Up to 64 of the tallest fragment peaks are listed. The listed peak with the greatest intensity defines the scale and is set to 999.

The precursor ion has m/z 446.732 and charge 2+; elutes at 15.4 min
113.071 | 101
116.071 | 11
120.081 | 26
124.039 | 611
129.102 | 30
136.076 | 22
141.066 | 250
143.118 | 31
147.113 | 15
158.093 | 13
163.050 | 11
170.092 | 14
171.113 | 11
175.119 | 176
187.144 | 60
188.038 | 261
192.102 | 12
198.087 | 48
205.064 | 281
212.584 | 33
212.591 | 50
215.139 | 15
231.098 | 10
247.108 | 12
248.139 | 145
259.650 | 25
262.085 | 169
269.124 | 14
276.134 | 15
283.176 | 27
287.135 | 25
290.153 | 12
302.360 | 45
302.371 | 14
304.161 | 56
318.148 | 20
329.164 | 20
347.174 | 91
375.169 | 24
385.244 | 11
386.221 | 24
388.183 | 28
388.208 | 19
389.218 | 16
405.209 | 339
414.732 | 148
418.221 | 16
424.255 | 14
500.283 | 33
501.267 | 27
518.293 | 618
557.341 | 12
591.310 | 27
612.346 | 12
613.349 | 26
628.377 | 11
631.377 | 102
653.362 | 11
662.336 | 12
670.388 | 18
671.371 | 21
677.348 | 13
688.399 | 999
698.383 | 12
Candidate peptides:
1. GM(ox)GILTER | 0.99
Modified residues: oxidation on M2 | Molecular formula: C36H65N11O13S | Calculated monoisotopic mass: 891.4484 Da | Explained intensity: 69% | Bond coverage: 7 of 7 | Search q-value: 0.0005 | Neutral mass: 891.449 Da | Peptide ends: one end was not made by the enzyme | Order taken from the database: none
Fragment annotation: [(175.12, "y1"), (304.16, "y2"), (405.21, "y3"), (518.29, "y4"), (259.65, "y4^2+"), (631.38, "y5"), (688.40, "y6"), (418.22, "y7^2+"), (205.06, "b2"), (262.09, "b3"), (375.17, "b4"), (158.09, "y1-NH3"), (287.14, "y2-NH3"), (388.18, "y3-NH3"), (500.28, "y4-H2O"), (501.27, "y4-NH3"), (670.39, "y6-H2O"), (671.37, "y6-NH3"), (386.22, "y7-CH4SO^2+"), (141.07, "b2-CH4SO"), (198.09, "b3-CH4SO"), (424.26, "b5-CH4SO"), (347.17, "a4"), (414.73, "parent-CH4SO^2+"), (143.12, "internal GI-CO"), (171.11, "internal GI"), (187.14, "internal LT-CO"), (215.14, "internal LT"), (231.10, "internal TE"), (318.15, "internal M(ox)GI"), (385.24, "internal GILT")]

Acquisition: Sample: Legionella pneumophila. The proteins were cleaved with trypsin. The instrument was Q Exactive, and the fragmentation method was HCD.